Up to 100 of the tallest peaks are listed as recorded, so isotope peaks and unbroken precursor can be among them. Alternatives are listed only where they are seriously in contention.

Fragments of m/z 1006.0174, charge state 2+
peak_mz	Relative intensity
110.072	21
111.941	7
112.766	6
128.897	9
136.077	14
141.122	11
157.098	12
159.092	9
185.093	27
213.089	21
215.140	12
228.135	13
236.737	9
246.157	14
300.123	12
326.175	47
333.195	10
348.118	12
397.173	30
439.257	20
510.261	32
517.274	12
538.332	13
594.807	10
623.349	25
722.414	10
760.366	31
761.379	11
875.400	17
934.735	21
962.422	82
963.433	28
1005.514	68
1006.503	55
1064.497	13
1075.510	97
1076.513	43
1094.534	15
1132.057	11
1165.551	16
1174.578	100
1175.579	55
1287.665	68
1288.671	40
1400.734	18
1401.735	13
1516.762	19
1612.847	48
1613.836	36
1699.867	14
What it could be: {"LTPSPDIIVLSDNEASSPR": "very high, 99%"}
Formula: C86H143N23O32 | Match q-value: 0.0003 | Residues whose order the peaks leave open: L1-T2, P5-D6, N13-E14, A15-R19
Identified fragments: [(1174.578, "y11"), (1075.510, "y10"), (962.422, "y9"), (1287.665, "y12"), (1175.579, "y11 M+1"), (1612.847, "y15"), (326.175, "int PDI"), (1076.513, "y10 M+1"), (1288.671, "y12 M+1"), (510.261, "int PSPDI"), (760.366, "y7"), (397.173, "int PSPD"), (963.433, "y9 M+1"), (185.093, "int PS"), (623.349, "int PSPDII"), (213.089, "int PD"), (439.257, "int PDII"), (1400.734, "y13"), (875.400, "y8"), (1699.867, "y16"), (1401.735, "y13 M+1"), (538.332, "int PDIIV"), (300.123, "int SPD"), (157.098, "int PS-CO"), (215.140, "b2"), (517.274, "y5")]

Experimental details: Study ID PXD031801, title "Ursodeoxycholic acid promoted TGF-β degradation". Origin (species): Mus musculus. The protein sample was treated with trypsin for digestion. These are HCD spectra acquired on Orbitrap Fusion Lumos.